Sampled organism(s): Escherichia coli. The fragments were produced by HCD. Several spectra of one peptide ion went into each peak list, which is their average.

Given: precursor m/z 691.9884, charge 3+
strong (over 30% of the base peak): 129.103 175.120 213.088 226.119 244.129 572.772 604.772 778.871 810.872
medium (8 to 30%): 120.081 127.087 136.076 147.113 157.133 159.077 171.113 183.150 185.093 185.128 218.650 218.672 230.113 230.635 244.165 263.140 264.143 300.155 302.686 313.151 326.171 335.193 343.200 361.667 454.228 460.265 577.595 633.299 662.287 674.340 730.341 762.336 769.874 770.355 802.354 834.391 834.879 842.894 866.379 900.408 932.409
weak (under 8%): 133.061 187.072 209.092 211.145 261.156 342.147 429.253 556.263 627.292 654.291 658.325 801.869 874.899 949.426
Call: IPDQPSLDGNTVDM(+15.99)DRER
Posterior probability: 0.99
Matched intensity: 42%
Residues the ladder does not order: S6-L7, G9-D13, M14-D15, R16-E17
Matched peaks: 175.120 (y1), 183.150 (a2), 211.145 (b2), 230.635 (y3 2+), 313.151 (int QPS), 326.171 (b3), 361.667 (y5 2+), 454.228 (b4), 460.265 (y3), 572.772 (y10-CH4SO 2+), 604.772 (y10 2+), 654.291 (y17 3+), 658.325 (y5-CH4SO), 662.287 (y11 2+), 730.341 (y13-CH4SO 2+), 762.336 (y13 2+), 778.871 (y14-CH4SO 2+), 801.869 (y14-H2O 2+), 802.354 (y14-NH3 2+), 810.872 (y14 2+), 842.894 (y15-CH4SO 2+), 866.379 (y15-NH3 2+), 874.899 (y15 2+), 900.408 (y16-CH4SO 2+), 932.409 (y16 2+)